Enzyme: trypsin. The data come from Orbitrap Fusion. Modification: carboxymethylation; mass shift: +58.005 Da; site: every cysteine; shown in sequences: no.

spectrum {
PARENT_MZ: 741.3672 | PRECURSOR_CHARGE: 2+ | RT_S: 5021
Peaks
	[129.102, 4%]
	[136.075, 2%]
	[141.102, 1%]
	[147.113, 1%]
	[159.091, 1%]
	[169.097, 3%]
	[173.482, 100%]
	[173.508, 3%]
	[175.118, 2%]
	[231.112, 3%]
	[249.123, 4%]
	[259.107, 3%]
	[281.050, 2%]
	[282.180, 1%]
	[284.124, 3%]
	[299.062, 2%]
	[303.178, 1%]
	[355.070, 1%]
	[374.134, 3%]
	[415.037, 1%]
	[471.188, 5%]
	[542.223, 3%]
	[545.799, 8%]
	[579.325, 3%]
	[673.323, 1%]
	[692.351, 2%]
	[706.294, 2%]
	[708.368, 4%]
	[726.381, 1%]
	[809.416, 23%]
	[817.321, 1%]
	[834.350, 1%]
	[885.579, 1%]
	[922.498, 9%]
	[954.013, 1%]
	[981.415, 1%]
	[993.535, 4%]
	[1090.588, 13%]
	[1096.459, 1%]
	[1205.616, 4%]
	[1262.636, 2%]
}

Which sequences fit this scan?
* EFDPAITEYIQR, 0.99

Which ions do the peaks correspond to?
- y1, 175.12
- y2, 303.18
- y4, 579.33
- y5, 708.37
- y6, 809.42
- y7, 922.50
- y8, 993.54
- y9, 1090.59
- y9 2+, 545.80
- y10, 1205.62
- b6, 673.32
- b2-H2O, 259.11
- b3-H2O, 374.13
- b4-H2O, 471.19
- b5-H2O, 542.22
- a2, 249.12
- int. PAI, 282.18
- int. DPA, 284.12
- imm. Y, 136.08

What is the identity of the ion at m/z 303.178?
m/z 303.178 = y2; the last 2 residues (QR), charge 1+.

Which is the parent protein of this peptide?
Fructose-1,6-bisphosphatase 1 (FBP1, P00636), residues 219 to 230 (not unique: other genes encoding it, 3).